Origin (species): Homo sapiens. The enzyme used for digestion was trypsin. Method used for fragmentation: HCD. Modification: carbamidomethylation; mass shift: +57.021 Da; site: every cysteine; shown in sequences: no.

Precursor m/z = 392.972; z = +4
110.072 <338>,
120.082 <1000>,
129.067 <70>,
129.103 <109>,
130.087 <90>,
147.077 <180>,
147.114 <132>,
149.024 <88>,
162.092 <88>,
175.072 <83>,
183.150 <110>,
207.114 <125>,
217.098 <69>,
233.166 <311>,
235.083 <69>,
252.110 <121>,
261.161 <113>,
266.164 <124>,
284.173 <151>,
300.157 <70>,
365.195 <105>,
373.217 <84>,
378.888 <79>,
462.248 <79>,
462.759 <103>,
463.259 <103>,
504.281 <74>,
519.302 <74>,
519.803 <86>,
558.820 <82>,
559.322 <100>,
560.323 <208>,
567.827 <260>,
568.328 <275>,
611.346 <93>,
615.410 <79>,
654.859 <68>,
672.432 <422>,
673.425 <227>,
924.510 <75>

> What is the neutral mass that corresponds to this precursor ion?
1567.859 Da, found by subtracting 1.00728 from the m/z and multiplying the difference by 4.

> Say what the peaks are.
[(110.072, "immonium H"), (120.082, "immonium F"), (129.103, "y(1)-H2O"), (130.087, "y(1)-NH3"), (147.077, "int. SS-CO"), (147.114, "y(1)"), (175.072, "int. SS"), (233.166, "a(2)"), (252.110, "int. NH"), (261.161, "b(2)"), (266.164, "y(2)-H2O"), (284.173, "y(2)"), (365.195, "int. LNH"), (378.888, "y(9)+++"), (462.248, "int. PLNH"), (462.759, "y(7)++"), (463.259, "y(7)++ isotope"), (519.302, "y(8)++"), (519.803, "y(8)++ isotope"), (560.323, "y(4)"), (567.827, "y(9)++"), (568.328, "y(9)++ isotope"), (611.346, "y(10)++"), (654.859, "y(11)++"), (924.510, "y(7)")]

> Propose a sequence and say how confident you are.
IFSSPLNHIYLHK (almost certain)

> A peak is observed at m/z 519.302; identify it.
The peak at m/z 519.302 belongs to y(8)++, i.e. the last 8 residues (LNHIYLHK), charge 2+.

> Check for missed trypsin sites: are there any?
None were missed.

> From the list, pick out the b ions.
b2.